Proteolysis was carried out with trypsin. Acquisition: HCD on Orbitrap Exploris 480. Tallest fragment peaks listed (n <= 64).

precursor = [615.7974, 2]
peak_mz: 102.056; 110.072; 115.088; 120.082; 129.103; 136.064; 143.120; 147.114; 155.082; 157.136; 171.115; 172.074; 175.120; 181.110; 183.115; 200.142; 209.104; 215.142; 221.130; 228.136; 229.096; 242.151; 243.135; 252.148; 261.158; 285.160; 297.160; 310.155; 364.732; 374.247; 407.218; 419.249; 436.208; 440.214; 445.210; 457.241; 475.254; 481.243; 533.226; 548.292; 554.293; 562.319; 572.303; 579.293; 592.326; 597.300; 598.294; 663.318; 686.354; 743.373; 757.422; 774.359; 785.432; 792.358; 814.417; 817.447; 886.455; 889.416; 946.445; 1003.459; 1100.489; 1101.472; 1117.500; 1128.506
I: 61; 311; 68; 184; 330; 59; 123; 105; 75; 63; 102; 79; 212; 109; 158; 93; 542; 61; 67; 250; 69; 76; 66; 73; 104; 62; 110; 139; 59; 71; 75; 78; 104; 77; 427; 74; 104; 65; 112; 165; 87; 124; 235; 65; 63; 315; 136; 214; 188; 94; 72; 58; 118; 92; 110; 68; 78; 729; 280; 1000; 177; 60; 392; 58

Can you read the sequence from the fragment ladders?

Precursor neutral mass is 1229.580 Da (m/z 615.7974, charge state 2+).

The y series is read from the C-terminus and starts from water plus a proton (19.018):
y1 175.120: +156.102 = R
y3 419.249: +244.129 = maybe F + P, or L/I + M; order not shown
y4 548.292: +129.043 = E
y5 663.318: +115.026 = D
y6 792.358: +129.040 = E
y7 889.416: +97.058 = P
y8 946.445: +57.029 = G
y9 1003.459: +57.014 = G
y10 1117.500: +114.041 = N
What remains between the final y ion and the whole peptide (MH+)? 113.09 = L/I

b series, N-terminal residue first, counted from a proton (1.007):
b2 228.136: +227.129 = maybe A + R, or L/I + N, or Q + V; order not shown
b3 285.160: +57.024 = G

Combined: LNGGPEDE(244.129 Da)R. These steps give only the mass of each gap. L is written for L/I.

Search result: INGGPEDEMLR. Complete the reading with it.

Gap 244.129 -> ML (244.125)
Whole peptide: calculated 1229.571 Da, measured 1229.580.

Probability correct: 99%
Fragment annotation:
ion	m/z
imm E	102.056
internal-GP	155.082
internal-NG	172.074
y1	175.120
a2	200.142
b2	228.136
internal-NGG	229.096
b3	285.160
y3	419.249
y7-H2O^2	436.208
y7^2	445.210
y4	548.292
y5	663.318
y6-H2O	774.359
y6	792.358
y7	889.416
y8	946.445
y9	1003.459
y10-NH3	1100.489
y10	1117.500